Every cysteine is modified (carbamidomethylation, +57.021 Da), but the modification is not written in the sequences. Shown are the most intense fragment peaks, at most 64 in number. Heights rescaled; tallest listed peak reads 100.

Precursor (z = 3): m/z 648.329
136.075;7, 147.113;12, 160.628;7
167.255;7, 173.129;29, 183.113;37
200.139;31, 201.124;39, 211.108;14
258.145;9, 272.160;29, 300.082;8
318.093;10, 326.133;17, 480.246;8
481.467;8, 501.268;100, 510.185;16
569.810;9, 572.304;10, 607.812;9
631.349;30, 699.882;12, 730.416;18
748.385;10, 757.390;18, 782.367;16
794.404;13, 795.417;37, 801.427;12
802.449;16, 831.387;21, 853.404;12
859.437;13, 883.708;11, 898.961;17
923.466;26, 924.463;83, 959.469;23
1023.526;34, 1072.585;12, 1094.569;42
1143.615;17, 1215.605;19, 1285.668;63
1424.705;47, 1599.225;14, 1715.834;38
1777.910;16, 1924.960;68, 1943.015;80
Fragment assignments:
147.113	y1+ +K
501.268	y4+ +PQE
831.387	y7+ +TND
959.469	y8+ +K
480.246	y8++
1143.615	y10+ +AL
572.304	y10++
607.812	y11++ +A
1285.668	y12+ +A
699.882	y13++ +L
757.390	y14++ +D
1715.834	y16+ +DS
258.145	y2-H2O+
748.385	y14-H2O++
898.961	y17-H2O++
211.108	b2-NH3+
326.133	b3-NH3+
782.367	b8-H2O+
853.404	b9-H2O+
1094.569	b11-H2O+
1424.705	b14-H2O+
200.139	a2+
300.082	int(DSD-H2O)
318.093	int(DSD)
Plausible peptides: {"QVDSDLAAALKTNDPQEK": "99%"}
Molecular formula: C81H135N23O32 | Calculated mass: 1941.9643 Da | Explained intensity: 45% | Backbone bonds with an ion: 10 of 17 | Precursor neutral mass: 1941.965 Da | Stretches of unproven order: Q1-V2, D3-S4, A9-L10, T12-D14, P15-E17

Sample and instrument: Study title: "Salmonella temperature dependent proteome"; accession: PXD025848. Organism: Salmonella enterica subsp. enterica serovar Typhimurium str. 14028S. Recorded for this sample: strain: 14028s (NCTC 12023); genotype: wild type; material: whole cell lysate; treatment: growth temperature 20 °C; medium: LB medium. Peptides were produced with trypsin as the protease. Instrument: Q Exactive.